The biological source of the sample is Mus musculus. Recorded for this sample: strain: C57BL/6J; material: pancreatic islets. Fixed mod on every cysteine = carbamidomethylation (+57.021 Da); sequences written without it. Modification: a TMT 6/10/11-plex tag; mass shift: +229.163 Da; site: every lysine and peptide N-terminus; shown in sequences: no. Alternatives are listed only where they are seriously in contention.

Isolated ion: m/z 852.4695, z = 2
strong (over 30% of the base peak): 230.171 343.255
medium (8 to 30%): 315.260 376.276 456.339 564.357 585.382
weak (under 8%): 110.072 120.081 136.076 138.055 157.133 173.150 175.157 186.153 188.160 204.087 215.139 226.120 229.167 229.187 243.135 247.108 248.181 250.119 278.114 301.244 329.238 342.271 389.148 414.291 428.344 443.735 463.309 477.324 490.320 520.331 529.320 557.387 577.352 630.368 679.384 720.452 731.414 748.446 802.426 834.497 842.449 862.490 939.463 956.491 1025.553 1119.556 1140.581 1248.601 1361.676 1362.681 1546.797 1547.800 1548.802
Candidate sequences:
1. ILEYNYN(deam)STK 99%
Modified residues: deamidation on N7; Formula: C72[13C]8H124N14[15N]2O24; Theoretical neutral mass: 1702.9183 Da; Share of listed intensity explained: 81%; Cleavages seen: 9 of 9
Peak assignments: imm Y 136.076 | int(LE-28) 215.139 | tag ion 230.171 | int(LE) 243.135 | int(YN-28) 250.119 | int(YN) 278.114 | a1 315.260 | b1 343.255 | y1 376.276 | a2 428.344 | b2 456.339 | y2 477.324 | a3 557.387 | y3 564.357 | b3 585.382 | y4 679.384 | a4 720.452 | b4 748.446 | a5 834.497 | y5 842.449 | b5 862.490 | y6-17 939.463 | y6 956.491 | b6 1025.553 | y7 1119.556 | b7 1140.581 | y8 1248.601 | y9 1361.676 | y9 iso1 1362.681